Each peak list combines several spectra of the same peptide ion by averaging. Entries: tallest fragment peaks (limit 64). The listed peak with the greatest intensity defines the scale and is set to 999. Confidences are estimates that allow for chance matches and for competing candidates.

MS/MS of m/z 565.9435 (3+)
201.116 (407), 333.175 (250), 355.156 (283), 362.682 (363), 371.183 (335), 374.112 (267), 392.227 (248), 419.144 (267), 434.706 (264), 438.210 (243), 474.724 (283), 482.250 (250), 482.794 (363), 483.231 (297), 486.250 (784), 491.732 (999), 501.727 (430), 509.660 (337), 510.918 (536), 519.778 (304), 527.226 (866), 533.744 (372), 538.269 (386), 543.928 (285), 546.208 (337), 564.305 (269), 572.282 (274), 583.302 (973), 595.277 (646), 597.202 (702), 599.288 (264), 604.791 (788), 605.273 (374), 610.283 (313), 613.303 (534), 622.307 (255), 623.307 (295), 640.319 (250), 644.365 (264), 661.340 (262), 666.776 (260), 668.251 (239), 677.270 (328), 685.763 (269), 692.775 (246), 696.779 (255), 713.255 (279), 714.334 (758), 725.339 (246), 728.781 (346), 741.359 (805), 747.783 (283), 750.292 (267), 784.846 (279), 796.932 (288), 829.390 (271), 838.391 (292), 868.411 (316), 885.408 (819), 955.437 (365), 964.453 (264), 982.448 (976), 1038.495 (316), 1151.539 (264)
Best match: EKDLPMPGSTLWANH - 99%
Molecular formula: C75H114N20O23S; Calculated monoisotopic mass: 1694.8086 Da; Backbone bonds with an ion: 8 of 14; Order not fixed by the main ion series: E1-L4, W12-H15
Peak identities:
201.116 407 ?
333.175 250 ?
355.156 283 b3-H2O
362.682 363 ?
371.183 335 y6(2+)
374.112 267 ?
392.227 248 ?
419.144 267 ?
434.706 264 b8(2+)
438.210 243 ?
474.724 283 ?
482.250 250 ?
482.794 363 ?
483.231 297 y9-NH3(2+)
486.250 784 b4
491.732 999 y9(2+)
501.727 430 ?
509.660 337 ?
510.918 536 ?
519.778 304 ?
527.226 866 y4
533.744 372 ?
538.269 386 ?
543.928 285 ?
546.208 337 ?
564.305 269 ?
572.282 274 ?
583.302 973 b5
595.277 646 ?
597.202 702 ?
599.288 264 ?
604.791 788 ?
605.273 374 ?
610.283 313 ?
613.303 534 ?
622.307 255 ?
623.307 295 ?
640.319 250 y5
644.365 264 ?
661.340 262 ?
666.776 260 ?
668.251 239 ?
677.270 328 ?
685.763 269 ?
692.775 246 ?
696.779 255 ?
713.255 279 ?
714.334 758 b6
725.339 246 ?
728.781 346 ?
741.359 805 y6
747.783 283 ?
750.292 267 ?
784.846 279 ?
796.932 288 ?
829.390 271 ?
838.391 292 ?
868.411 316 b8
885.408 819 y8
955.437 365 b9
964.453 264 y9-H2O
982.448 976 y9
1038.495 316 b10-H2O
1151.539 264 b11-H2O

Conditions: The specimen is from Zea mays. Ion dissociation was performed by CID.